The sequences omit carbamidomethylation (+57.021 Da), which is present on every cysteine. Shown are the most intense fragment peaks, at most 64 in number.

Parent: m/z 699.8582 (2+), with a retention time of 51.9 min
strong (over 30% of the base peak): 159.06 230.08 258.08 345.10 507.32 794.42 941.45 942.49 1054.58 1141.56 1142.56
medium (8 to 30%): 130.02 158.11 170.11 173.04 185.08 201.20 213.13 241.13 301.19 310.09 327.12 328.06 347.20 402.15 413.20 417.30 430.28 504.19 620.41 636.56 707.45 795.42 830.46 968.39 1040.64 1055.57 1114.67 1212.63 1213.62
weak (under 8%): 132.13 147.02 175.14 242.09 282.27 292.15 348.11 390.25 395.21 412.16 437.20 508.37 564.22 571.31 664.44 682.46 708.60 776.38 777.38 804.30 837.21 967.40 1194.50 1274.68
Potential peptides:
- WASLFSSLCSIK [99%]
Error: +0.4 ppm
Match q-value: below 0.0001
Observed mass: 1397.702 Da
Residues whose order the peaks leave open: S10-I11
Assignments:
y(1)-NH3: 130.02
y(1): 147.02
a(2): 230.08
b(2)-NH3: 241.13
b(2): 258.08
b(3)-H2O: 327.12
b(3): 345.10
y(3): 347.20
a(4): 430.28
y(4): 507.32
y(4) iso1: 508.37
y(10)²⁺: 571.31
y(5): 620.41
a(6): 664.44
y(6): 707.45
y(6) iso1: 708.60
y(7)-H2O: 776.38
y(7)-NH3: 777.38
y(7): 794.42
y(7) iso1: 795.42
y(8): 941.45
y(8) iso1: 942.49
y(9): 1054.58
y(9) iso1: 1055.57
y(10): 1141.56
y(10) iso1: 1142.56
y(11)-H2O: 1194.50
y(11): 1212.63
y(11) iso1: 1213.62

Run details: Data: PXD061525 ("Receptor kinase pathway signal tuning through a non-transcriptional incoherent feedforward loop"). The origin of the sample is Arabidopsis thaliana. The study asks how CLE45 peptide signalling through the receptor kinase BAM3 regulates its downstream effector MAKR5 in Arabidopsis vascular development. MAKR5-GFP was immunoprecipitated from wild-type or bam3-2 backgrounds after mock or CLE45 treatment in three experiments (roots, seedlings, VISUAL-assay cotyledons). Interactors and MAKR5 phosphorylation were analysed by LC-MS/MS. Anti-GFP immunoprecipitation of MAKR5-GFP, SDS-PAGE, in-gel trypsin digestion (5 lane slices for shotgun, or MAKR5 band for phospho analysis); nano-LC C18 on an Orbitrap Fusion, DDA top speed, HCD, ion-trap MS2. Sample conditions: treatment: CLE45 peptide; material: roots; dose: 20 nM; time: 3 h treatment; extract: anti-GFP immunoprecipitate, gel lane 15-250 kDa. Digested with trypsin. For these measurements the instrument was Orbitrap Fusion. Fragment masses are of low resolution, good to about 0.5 m/z.